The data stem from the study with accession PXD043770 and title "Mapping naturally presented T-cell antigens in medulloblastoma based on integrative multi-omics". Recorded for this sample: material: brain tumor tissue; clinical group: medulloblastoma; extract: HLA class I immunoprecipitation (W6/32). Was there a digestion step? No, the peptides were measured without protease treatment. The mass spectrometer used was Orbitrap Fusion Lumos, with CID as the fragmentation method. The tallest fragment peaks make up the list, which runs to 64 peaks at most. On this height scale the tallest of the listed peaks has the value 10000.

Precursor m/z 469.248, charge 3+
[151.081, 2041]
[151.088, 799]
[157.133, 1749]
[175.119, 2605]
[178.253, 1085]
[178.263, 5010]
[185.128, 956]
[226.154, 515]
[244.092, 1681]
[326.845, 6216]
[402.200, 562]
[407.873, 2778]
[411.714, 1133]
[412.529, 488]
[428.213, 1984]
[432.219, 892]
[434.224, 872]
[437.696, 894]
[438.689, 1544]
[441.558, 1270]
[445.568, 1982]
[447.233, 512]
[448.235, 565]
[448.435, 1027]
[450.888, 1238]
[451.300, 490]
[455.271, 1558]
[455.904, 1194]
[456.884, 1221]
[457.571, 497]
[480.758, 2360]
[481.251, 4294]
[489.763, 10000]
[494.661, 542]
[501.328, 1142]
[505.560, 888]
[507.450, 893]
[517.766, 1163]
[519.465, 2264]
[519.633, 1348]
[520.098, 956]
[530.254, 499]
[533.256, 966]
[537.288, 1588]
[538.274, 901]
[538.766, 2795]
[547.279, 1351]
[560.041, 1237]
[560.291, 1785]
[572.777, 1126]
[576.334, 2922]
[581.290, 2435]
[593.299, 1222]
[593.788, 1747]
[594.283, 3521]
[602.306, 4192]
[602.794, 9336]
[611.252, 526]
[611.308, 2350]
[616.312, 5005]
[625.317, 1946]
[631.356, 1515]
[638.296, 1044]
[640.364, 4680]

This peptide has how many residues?
The peptide is 11 residues long.

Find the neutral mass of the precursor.
1404.722 Da = 3 × (m/z − 1.00728).

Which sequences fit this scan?
ALQDFRSRQER 0.99

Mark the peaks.
175.119 → y1
432.219 → y3
489.763 → y7++
547.279 → y8++
611.308 → y9++
407.873 → y9+++
445.568 → y10+++
185.128 → b2
428.213 → b4
616.312 → b10++
480.758 → y7-H2O++
481.251 → y7-NH3++
538.274 → y8-H2O++
538.766 → y8-NH3++
602.306 → y9-H2O++
602.794 → y9-NH3++
157.133 → a2
244.092 → internal-QD